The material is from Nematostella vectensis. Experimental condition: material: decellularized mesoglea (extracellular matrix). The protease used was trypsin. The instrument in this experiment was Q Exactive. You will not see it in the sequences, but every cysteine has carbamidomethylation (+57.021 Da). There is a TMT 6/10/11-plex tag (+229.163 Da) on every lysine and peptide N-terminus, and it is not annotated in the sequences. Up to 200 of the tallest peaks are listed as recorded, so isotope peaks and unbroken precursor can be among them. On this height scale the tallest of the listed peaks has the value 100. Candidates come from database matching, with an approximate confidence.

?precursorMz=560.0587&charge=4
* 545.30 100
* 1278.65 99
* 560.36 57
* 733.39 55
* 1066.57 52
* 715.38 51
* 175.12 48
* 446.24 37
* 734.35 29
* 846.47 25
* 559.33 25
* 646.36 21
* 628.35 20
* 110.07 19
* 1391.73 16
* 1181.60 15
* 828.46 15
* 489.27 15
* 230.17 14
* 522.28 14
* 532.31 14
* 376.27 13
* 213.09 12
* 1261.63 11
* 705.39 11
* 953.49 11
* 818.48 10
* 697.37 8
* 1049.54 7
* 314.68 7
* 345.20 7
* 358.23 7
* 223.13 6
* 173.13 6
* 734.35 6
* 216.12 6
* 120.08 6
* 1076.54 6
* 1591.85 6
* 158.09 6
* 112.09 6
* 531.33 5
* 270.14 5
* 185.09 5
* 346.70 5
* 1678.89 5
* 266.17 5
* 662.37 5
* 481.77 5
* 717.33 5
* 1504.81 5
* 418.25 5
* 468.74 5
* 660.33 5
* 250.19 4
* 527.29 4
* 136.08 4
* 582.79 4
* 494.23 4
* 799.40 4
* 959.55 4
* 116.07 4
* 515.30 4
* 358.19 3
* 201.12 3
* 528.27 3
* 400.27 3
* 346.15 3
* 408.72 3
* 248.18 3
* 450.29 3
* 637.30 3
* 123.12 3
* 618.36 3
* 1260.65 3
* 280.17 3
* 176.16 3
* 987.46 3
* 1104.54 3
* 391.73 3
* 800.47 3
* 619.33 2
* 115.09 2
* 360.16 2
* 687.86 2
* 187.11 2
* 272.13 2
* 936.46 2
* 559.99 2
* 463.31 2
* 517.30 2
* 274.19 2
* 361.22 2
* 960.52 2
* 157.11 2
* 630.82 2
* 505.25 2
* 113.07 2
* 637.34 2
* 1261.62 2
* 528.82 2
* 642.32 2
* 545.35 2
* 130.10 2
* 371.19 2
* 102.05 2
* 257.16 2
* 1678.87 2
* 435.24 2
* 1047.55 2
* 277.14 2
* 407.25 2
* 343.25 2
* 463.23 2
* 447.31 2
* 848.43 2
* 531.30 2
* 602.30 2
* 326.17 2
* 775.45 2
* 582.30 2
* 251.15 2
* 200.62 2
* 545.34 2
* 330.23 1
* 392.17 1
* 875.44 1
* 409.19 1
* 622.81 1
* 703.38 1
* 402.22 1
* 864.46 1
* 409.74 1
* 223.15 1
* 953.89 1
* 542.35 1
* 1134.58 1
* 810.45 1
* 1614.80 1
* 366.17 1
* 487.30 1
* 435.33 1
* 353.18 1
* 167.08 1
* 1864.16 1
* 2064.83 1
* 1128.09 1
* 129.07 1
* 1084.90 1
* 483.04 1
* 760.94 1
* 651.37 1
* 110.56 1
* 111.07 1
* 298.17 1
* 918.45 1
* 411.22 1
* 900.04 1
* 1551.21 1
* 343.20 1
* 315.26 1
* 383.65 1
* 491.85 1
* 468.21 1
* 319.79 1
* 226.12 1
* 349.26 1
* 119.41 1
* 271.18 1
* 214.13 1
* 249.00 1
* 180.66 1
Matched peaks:
y1	175.12
y2	274.19
y3	361.22
y5	545.30
y6	660.33
y7^2	408.72
y8	953.49
y9	1066.57
y10	1181.60
y11	1278.65
y12	1391.73
y13	1504.81
y14	1591.85
y15	1678.89
b1	345.20
b2	446.24
b4	646.36
b5	733.39
b6	846.47
b7	959.55
y1-H2O	157.11
y1-NH3	158.09
y2-NH3	257.16
y5-H2O	527.29
y5-NH3	528.27
y6-H2O	642.32
y7-NH3	799.40
y8-NH3	936.46
y8-NH3^2	468.74
y9-NH3	1049.54
y10-H2O^2	582.30
y10-NH3^2	582.79
y11-H2O	1260.65
y11-NH3	1261.63
y11-H2O^2	630.82
y12-NH3^2	687.86
b4-H2O	628.35
b5-H2O	715.38
b6-H2O	828.46
a2	418.25
a3	531.33
a4	618.36
a5	705.39
a6	818.48
int PS-H2O	167.08
int LS-CO	173.13
int PS	185.09
int SV	187.11
int LS	201.12
int PD	213.09
int LH-CO	223.15
int LH	251.15
int RD	272.13
int LPD	326.17
int DLH	366.17
int PSSV	371.19
int LHR	407.25
int HRD	409.19
int PDLH	463.23
int DLHR	522.28
int PDLHR	619.33
int PDLHRD	734.35
imm. H	110.07
imm. R-NH3	112.09
whole tag	230.17
imm. H isotope	111.07
Match: DTLSSLLPDLHRDPSSVR (prob. 99%)
Modifications: only the fixed ones
Chemical formula: C93[13C]4H162N27[15N]O32
Share of listed intensity explained: 67%
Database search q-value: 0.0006
From protein: UDENN domain-containing protein (NEMVEDRAFT_v1g200924, A7RR92)
Residues: 219-236
Taxon: Nematostella vectensis
Measured neutral mass: 2236.206 Da
Order not fixed by the main ion series: P14-S15